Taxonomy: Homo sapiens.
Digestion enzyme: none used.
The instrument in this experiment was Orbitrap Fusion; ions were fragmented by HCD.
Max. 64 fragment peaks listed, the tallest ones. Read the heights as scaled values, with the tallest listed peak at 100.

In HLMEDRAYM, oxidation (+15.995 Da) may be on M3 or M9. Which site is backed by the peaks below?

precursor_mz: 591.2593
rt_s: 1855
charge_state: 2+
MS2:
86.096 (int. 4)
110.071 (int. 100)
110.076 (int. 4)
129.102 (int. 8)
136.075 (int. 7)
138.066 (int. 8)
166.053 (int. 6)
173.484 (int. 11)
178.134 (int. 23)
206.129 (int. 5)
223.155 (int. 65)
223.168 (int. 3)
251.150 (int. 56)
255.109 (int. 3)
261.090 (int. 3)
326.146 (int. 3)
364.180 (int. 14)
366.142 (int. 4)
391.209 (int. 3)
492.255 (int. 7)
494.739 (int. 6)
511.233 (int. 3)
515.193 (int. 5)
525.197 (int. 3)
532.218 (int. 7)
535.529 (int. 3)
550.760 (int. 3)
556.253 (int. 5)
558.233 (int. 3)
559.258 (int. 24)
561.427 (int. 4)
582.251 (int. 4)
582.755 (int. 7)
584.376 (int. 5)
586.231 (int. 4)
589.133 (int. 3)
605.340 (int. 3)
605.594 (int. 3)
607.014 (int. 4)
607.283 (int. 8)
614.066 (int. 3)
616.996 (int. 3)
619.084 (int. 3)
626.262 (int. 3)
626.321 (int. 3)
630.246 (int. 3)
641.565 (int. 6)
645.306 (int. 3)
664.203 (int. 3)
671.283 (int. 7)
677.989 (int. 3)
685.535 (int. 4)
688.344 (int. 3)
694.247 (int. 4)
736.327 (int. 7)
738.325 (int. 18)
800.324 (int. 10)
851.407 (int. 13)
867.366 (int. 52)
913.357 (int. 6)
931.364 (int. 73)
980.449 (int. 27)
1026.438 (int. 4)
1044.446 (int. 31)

The evidence from y1 at 166.053, y5 at 671.283 and y6 at 800.324 fits M9 and not M3. The answer is M9, corresponding to HLMEDRAYM[+15.9949].

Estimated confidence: 0.99
Fragment annotation: 166.053 is y1, 556.253 is y4, 671.283 is y5, 800.324 is y6, 931.364 is y7, 1044.446 is y8, 251.150 is b2, 511.233 is b4, 626.262 is b5, 492.255 is y4-CH4SO, 607.283 is y5-CH4SO, 736.327 is y6-CH4SO, 867.366 is y7-CH4SO, 913.357 is y7-H2O, 980.449 is y8-CH4SO, 1026.438 is y8-H2O, 364.180 is b3-H2O, 223.155 is a2, 559.258 is prec-CH4SO 2+, 582.251 is prec-H2O 2+, 261.090 is internal-ME, 391.209 is internal-RAY, 532.218 is internal-MEDR, 86.096 is Imm-L/I, 110.071 is Imm-H, 136.075 is Imm-Y